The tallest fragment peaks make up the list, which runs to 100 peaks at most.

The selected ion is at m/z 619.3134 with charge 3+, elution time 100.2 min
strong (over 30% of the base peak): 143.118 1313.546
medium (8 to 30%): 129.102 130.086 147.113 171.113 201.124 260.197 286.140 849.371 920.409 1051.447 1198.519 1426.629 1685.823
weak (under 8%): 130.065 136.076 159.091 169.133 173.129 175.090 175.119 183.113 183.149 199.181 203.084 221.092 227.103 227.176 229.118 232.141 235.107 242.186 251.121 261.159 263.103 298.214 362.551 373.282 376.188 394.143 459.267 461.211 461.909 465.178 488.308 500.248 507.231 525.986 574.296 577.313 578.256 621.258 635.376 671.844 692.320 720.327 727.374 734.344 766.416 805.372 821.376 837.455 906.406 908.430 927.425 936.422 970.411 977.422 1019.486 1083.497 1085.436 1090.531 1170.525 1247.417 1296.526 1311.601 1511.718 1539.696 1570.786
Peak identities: y1-H2O (129.102); y1-NH3 (130.086); imm. Y (136.076); a2 (143.118); y1 (147.113); b2 (171.113); int(AM-CO) (175.090); int(LI-CO) (199.181); int(ID-CO) (201.124); int(AM) (203.084); int(GY) (221.092); int(LI) (227.176); int(ID) (229.118); int(FD-CO) (235.107); y2-H2O (242.186); y2 (260.197); int(FD) (263.103); b3 (286.140); y3 (373.282); int(FDL) (376.188); int(MFD) (394.143); int(AMFD) (465.178); y4 (488.308); int(DIDR) (500.248); int(MFDL) (507.231); y5 (635.376); y11(2+) (671.844); b7 (727.374); y6 (766.416); y7 (837.455); b9 (1019.486); y13 (1570.786); y14 (1685.823)
Interpretation: GIDIDRGYEAMFDLIK [0.99]
Molecular formula: C83H130N20O26S | Calculated monoisotopic mass: 1854.9186 Da | Matched intensity: 62% | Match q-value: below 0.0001 | Protein: Octanoyl-[GcvH]:protein N-octanoyltransferase (lipL, A0A0B6AUE2) | Residues: 115-130 | Neutral mass: 1854.918 Da | Residues whose order the peaks leave open: G1-I2, I4-D5, R6-G7, Y8-E9

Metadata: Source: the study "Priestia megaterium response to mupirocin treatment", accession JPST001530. Sampled organism(s): Priestia megaterium NBRC 15308 = ATCC 14581. Experimental condition: strain: NBRC 15308 (ATCC 14581). The protease here was trypsin. Spectra from Q Exactive.